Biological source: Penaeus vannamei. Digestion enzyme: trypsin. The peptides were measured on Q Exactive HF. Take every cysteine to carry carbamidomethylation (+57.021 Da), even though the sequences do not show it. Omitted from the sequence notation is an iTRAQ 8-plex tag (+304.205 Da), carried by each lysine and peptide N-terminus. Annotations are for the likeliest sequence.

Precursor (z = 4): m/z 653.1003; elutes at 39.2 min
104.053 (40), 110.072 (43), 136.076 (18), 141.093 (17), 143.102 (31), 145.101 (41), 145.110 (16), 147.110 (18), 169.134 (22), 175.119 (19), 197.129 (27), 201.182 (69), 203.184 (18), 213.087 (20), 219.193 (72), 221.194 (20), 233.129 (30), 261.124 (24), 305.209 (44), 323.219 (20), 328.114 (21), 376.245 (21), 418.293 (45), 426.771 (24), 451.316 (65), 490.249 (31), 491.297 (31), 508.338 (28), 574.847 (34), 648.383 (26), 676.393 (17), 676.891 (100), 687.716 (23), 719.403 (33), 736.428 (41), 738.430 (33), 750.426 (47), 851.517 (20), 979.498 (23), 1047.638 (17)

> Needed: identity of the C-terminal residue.
Lysine, i.e. K.

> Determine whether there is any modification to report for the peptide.
Yes. Modification entry: deamidation on N2.

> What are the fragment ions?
{"676.89": "b8^2+", "451.32": "y1", "750.43": "b9^2+", "104.05": "immonium M", "574.85": "b6^2+", "490.25": "y7^2+", "508.34": "y2", "648.38": "b7^2+", "426.77": "b2^2+", "979.50": "y7", "328.11": "internal-PDD"}

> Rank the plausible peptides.
#1 KN(+0.98)AGPAFGFMPDDGSGK (0.98)